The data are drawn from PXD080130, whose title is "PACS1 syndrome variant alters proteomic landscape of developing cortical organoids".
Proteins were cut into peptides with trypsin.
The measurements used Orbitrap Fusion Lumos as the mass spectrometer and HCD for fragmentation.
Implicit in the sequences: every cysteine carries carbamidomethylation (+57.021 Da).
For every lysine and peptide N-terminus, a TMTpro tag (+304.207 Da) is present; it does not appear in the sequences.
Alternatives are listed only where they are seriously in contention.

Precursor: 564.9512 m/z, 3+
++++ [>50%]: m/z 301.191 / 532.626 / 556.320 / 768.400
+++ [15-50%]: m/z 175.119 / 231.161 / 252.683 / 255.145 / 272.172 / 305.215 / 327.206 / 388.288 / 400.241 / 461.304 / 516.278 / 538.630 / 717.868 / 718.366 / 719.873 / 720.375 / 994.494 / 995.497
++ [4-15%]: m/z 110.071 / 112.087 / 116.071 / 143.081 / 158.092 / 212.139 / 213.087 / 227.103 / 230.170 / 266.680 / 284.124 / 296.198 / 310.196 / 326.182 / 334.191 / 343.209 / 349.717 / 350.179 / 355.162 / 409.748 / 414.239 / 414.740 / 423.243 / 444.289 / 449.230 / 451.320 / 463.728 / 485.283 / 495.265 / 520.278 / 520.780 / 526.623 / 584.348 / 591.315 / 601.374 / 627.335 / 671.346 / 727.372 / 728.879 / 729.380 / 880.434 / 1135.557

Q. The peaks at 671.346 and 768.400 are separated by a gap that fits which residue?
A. Delta = 97.054; match: proline (P) (residue mass 97.053).

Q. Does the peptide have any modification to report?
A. Yes, it has phosphorylation on S3.

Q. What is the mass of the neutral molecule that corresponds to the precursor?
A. 1691.832 Da [(m/z − 1.00728) × 3].

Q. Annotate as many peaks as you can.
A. imm R-NH3 at 112.09 | internal-AA at 143.08 | y1-NH3 at 158.09 | y1 at 175.12 | internal-PD at 213.09 | internal-PE at 227.10 | b1^2 at 231.16 | y2-NH3 at 255.15 | b2^2 at 266.68 | y2 at 272.17 | internal-PDA at 284.12 | b3-H3PO4^2 at 301.19 | tag ion at 305.22 | y3-NH3 at 326.18 | y3 at 343.21 | b4-H3PO4^2 at 349.72 | b3^2 at 350.18 | internal-PDAA at 355.16 | y9^2 at 449.23 | y5 at 485.28 | b7-H3PO4^2 at 520.28 | y6 at 556.32 | b9-H3PO4^2 at 591.32 | b3-H3PO4 at 601.37 | y7 at 671.35 | y8 at 768.40 | y10 at 994.49

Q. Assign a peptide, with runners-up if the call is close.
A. RAS[Phospho]PEPDAAAAPR [0.99]

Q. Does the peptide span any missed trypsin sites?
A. 1 in total, after R1.

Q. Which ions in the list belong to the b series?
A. b1, b2 and b3.

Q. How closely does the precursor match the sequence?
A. The calculated value is m/z 564.9512, and the resulting error is 0.0 ppm.